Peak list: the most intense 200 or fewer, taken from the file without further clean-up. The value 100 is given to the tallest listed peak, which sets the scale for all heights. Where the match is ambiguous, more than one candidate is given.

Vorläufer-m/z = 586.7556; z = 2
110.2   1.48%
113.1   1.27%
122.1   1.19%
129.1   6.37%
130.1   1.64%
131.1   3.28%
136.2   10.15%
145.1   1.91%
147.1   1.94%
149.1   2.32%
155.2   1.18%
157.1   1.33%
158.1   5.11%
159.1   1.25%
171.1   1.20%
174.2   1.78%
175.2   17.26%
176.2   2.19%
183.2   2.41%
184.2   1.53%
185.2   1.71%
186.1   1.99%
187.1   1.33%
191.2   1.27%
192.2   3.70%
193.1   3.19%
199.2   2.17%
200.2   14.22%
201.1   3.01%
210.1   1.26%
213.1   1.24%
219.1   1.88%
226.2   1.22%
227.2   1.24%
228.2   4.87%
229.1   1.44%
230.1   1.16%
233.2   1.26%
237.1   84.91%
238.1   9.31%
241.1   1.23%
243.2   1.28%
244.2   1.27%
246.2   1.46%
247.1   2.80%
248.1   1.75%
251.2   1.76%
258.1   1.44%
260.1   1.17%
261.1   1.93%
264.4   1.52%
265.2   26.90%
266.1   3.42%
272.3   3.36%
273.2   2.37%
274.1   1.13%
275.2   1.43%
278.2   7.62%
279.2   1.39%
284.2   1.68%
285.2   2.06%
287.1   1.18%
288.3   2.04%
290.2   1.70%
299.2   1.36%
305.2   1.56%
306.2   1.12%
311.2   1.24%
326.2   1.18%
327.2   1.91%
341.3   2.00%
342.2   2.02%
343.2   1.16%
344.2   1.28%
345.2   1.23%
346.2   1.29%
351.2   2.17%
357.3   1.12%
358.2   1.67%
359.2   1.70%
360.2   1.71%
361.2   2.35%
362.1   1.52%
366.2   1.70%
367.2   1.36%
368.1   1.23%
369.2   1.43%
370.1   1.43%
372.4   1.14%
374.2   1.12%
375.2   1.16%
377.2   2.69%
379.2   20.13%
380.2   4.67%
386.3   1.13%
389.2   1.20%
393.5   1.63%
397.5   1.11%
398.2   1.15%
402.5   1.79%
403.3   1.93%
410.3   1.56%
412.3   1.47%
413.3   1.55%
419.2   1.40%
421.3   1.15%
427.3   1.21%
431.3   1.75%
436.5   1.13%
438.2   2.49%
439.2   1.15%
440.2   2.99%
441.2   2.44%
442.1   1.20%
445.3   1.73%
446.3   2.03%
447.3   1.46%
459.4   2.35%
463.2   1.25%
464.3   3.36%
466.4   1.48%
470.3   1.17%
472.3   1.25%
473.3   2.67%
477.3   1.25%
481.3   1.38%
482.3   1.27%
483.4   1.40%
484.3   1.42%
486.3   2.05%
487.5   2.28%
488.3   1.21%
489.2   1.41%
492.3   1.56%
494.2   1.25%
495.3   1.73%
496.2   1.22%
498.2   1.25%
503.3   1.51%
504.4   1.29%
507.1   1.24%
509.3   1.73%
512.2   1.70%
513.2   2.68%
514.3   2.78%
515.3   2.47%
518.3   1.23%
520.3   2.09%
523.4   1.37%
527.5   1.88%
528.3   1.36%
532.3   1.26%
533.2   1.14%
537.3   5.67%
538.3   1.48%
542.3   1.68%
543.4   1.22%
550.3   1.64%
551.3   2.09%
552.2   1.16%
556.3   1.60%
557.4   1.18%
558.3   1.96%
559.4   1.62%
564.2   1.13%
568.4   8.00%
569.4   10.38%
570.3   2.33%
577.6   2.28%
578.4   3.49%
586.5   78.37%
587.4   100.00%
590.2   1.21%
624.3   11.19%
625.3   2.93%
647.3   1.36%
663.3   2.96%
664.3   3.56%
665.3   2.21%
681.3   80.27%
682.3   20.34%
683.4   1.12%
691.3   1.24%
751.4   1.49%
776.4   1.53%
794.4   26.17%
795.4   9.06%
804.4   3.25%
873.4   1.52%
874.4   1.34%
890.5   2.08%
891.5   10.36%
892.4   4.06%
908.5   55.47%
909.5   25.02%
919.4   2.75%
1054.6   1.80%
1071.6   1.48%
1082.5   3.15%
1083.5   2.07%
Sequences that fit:
1. TYNIGSC[+57.0215]SDR [99%]
Chemical formula: C46H73N15O19S
Precursor mass error: +3.3 ppm
Bond coverage: 8 of 9
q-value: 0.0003
Order not fixed by the main ion series: T1-Y2
Fragment assignments: y1 175.2, y2 290.2, y3 377.2, y4 537.3, y5 624.3, y6 681.3, y7 794.4, y8 908.5, b2 265.2, b3 379.2, y1-NH3 158.1, y3-H2O 359.2, y3-NH3 360.2, y4-NH3 520.3, y6-H2O 663.3, y6-NH3 664.3, y8-H2O 890.5, y8-NH3 891.5, b2-H2O 247.1, b3-H2O 361.2, a2 237.1, a3 351.2, a4 464.3, imm(Y) 136.2, b3 iso1 380.2, y4 iso1 538.3, y5 iso1 625.3, y6 iso1 682.3, y7 iso1 795.4, y8-NH3 iso1 892.4, y8 iso1 909.5

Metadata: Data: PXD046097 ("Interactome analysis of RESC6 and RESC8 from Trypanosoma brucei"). Organism(s): Trypanosoma brucei. Experimental condition: strain: procyclic form 29-13; material: mitochondrial extract; extract: streptavidin pulldown of biotinylated proteins; genotype: RESC6-TurboID, RESC14 RNAi. Enzyme used for proteolysis: trypsin. Note that the data were acquired on Orbitrap Fusion Lumos with HCD fragmentation. MS2 resolution: low (0.5 m/z tolerance).